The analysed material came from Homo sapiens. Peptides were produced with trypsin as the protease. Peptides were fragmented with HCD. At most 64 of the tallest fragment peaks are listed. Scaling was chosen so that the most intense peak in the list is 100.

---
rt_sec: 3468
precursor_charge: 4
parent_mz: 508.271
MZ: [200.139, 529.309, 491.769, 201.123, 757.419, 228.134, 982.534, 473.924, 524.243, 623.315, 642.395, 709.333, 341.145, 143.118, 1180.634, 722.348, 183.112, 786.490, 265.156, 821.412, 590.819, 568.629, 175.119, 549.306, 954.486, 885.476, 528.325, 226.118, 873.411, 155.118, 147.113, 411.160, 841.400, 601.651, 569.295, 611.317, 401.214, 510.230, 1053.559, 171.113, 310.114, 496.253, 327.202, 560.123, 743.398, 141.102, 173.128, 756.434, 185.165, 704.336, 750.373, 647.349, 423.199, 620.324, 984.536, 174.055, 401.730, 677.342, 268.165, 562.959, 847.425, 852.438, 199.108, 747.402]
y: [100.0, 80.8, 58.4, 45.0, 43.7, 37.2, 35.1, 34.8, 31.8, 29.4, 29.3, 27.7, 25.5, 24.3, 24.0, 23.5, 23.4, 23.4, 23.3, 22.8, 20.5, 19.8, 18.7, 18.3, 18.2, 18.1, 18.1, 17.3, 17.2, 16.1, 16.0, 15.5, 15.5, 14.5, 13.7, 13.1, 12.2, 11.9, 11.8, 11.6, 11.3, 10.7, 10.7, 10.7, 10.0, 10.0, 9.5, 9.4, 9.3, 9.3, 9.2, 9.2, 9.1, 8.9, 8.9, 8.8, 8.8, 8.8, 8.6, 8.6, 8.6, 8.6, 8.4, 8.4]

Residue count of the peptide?
Residues: 18.

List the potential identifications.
{"NLVTGDHIPTPQDLPQ(+0.98)RK": "99%"}

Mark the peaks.
y1	147.113
y4	529.309
y4(2+)	265.156
y5	642.395
y6	757.419
y7	885.476
y8	982.534
y8(2+)	491.769
y10	1180.634
y10(2+)	590.819
y15(2+)	852.438
y15(3+)	568.629
y16(3+)	601.651
b2	228.134
b3	327.202
a2	200.139
int(PT-CO)	171.113
int(VT-CO)	173.128
int(VT-H2O)	183.112
int(PT)	199.108
int(VT)	201.123
int(PQ)	226.118
int(GDH)	310.114
int(PQD)	341.145
int(TGDH)	411.160
int(GDHI)	423.199

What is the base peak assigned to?
The signal at m/z 200.139 corresponds to a2, namely the first 2 residues (NL), charge 1+, minus CO.

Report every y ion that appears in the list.
y1, y4, y5, y6, y7, y8, y10, y15 and y16.

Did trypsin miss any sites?
The peptide has 1, after R17.